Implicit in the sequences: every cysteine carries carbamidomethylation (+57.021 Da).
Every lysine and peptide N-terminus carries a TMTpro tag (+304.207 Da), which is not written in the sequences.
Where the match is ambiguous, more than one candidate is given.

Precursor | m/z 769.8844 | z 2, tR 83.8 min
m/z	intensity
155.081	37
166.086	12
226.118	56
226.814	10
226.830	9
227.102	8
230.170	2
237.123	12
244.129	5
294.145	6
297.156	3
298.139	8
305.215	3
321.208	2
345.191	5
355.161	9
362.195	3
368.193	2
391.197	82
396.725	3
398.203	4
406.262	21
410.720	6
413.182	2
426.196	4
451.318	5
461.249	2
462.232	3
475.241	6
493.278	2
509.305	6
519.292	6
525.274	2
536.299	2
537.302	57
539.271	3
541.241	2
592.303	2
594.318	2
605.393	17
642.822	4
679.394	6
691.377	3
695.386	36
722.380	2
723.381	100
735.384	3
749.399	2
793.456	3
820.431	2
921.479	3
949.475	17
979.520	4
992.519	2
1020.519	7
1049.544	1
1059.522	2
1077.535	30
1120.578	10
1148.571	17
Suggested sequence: TMWPEAGAPGAF (confidence 99%)
Calculated mass: 1537.7560 Da; Intensity explained: 82%; Bond coverage: 11 of 11; Organism: Bdellovibrio bacteriovorus; Neutral mass: 1537.754 Da; Termini: one end was not made by the enzyme
Identified fragments: y1+ +F (166.086); y2+ +A (237.123); y3+ +G (294.145); y4+ +P (391.197); y5+ +A (462.232); b1+ +T (406.262); b2+ +M (537.302); b3+ +W (723.381); b4+ +P (820.431); b5+ +E (949.475); b6+ +A (1020.519); b7+ +G (1077.535); b8+ +A (1148.571); b2-H2O+ (519.292); b7-H2O+ (1059.522); a2+ (509.305); a3+ (695.386); a5+ (921.479); a6+ (992.519); a7+ (1049.544); a8+ (1120.578); int(PG) (155.081); int(GAP) (226.118); int(PE) (227.102); int(AGAP) (297.156); int(PEA) (298.139); int(PEAG) (355.161); int(WPE) (413.182); int(PEAGA) (426.196); intact tag (305.215)

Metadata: The peptides result from digestion with trypsin. Spectrometer: Orbitrap Fusion Lumos.